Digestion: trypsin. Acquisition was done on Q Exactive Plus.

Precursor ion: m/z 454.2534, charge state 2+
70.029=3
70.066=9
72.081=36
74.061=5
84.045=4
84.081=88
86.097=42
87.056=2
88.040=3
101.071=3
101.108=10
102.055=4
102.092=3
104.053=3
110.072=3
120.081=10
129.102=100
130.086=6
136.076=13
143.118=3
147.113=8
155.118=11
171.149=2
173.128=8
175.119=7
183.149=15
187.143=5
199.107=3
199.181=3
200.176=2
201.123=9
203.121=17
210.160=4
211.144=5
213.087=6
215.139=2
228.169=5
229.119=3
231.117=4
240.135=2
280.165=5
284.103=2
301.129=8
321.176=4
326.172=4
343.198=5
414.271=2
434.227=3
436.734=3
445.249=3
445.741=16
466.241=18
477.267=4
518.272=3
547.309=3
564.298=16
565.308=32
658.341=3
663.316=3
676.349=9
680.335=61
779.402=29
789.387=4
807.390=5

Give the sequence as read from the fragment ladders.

The precursor is at m/z 454.2534, its charge is 2+, and its neutral mass is 906.492 Da.

The y ions, taken from the C-terminus, build up from water plus a proton (19.018):
y1 175.119: +156.101 = R
y(n) 466.241: +291.122 = tentatively Q + Y, order unknown
y(n) 565.308: +99.067 = V
y(n) 680.335: +115.027 = D
y(n) 779.402: +99.067 = V
From the last y ion up to MH+: 128.10 = K

b fragments, read from the N-terminus, starting with one proton (1.007):
b2 228.169: +227.162 = tentatively K + V, order unknown
b3 343.198: +115.029 = D

Together the steps give KVDV{291.122}R, with each open stretch written as its mass.

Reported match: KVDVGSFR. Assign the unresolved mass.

GSF accounts for the 291.122 gap (calc. 291.122).
Peptide mass: 906.492 Da (calculated).

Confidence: 99%
Marked peaks:
- imm V, 72.081
- imm K-NH3, 84.081
- imm D, 88.040
- a1, 101.108
- imm F, 120.081
- y1, 175.119
- a2, 200.176
- b2-H2O, 210.160
- b2-NH3, 211.144
- b2, 228.169
- b3-NH3, 326.172
- b3, 343.198
- p-H2O^2, 445.249
- p-NH3^2, 445.741
- y4, 466.241
- y5, 565.308
- y6, 680.335
- y7, 779.402